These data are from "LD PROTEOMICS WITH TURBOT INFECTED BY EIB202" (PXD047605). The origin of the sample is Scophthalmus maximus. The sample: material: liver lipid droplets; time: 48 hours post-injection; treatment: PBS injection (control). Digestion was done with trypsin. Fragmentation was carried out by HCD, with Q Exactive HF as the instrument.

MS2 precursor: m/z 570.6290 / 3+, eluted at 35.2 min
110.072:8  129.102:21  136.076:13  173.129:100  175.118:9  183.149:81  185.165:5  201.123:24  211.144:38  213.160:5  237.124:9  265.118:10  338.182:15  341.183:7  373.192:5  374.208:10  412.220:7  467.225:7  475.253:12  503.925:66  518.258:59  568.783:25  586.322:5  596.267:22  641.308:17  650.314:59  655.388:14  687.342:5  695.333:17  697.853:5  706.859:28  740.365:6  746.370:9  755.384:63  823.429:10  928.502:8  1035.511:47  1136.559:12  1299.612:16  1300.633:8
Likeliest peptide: SLPIYTPDKVEEYR (99%)
Intensity explained: 90%; Bond coverage: 11 of 13; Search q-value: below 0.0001; Neutral mass: 1708.865 Da
Fragment assignments: 136.076 immonium Y; 173.129 a2; 175.118 y1; 183.149 int(LP-CO); 201.123 b2; 211.144 int(LP); 237.124 int(YT-CO); 265.118 int(YT); 338.182 y2; 341.183 int(PDK); 374.208 int(PIY); 412.220 y6^2+; 467.225 y3; 475.253 int(PIYT); 503.925 y12^3+; 518.258 y8^2+; 568.783 y9^2+; 596.267 y4; 641.308 y10-H2O^2+; 650.314 y10^2+; 695.333 y5; 697.853 y11-H2O^2+; 706.859 y11^2+; 746.370 y12-H2O^2+; 755.384 y12^2+; 823.429 y6; 1035.511 y8; 1136.559 y9; 1299.612 y10